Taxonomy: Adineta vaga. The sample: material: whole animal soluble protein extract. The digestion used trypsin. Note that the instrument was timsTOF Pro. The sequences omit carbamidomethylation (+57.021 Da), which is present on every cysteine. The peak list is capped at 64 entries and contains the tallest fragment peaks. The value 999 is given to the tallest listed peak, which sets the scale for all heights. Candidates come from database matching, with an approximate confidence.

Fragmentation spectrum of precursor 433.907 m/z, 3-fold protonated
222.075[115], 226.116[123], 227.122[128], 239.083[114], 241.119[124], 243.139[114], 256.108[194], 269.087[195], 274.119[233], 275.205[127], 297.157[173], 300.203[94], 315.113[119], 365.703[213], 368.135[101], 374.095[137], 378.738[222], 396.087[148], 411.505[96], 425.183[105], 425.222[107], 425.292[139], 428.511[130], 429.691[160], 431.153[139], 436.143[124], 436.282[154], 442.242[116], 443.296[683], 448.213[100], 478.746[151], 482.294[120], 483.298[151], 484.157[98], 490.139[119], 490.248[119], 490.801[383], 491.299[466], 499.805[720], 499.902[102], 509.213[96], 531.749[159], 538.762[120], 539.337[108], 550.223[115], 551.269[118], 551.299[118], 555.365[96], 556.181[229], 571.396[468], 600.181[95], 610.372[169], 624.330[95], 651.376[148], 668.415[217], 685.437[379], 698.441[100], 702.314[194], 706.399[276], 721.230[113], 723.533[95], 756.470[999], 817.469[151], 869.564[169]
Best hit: DWEIANKPAKK
ID confidence: near certain
Monoisotopic mass: 1298.6983 Da
Explained intensity: 43%
Bonds covered: 7 of 10
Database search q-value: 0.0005
Neutral mass: 1298.699 Da
Assigned peaks: a2 (274.119) | y2 (275.205) | y7++ (378.738) | b3 (431.153) | y4 (443.296) | y9-H2O++ (490.801) | y9-NH3++ (491.299) | y9++ (499.805) | y5 (571.396) | y6-NH3 (668.415) | y6 (685.437) | y7 (756.470) | y8 (869.564)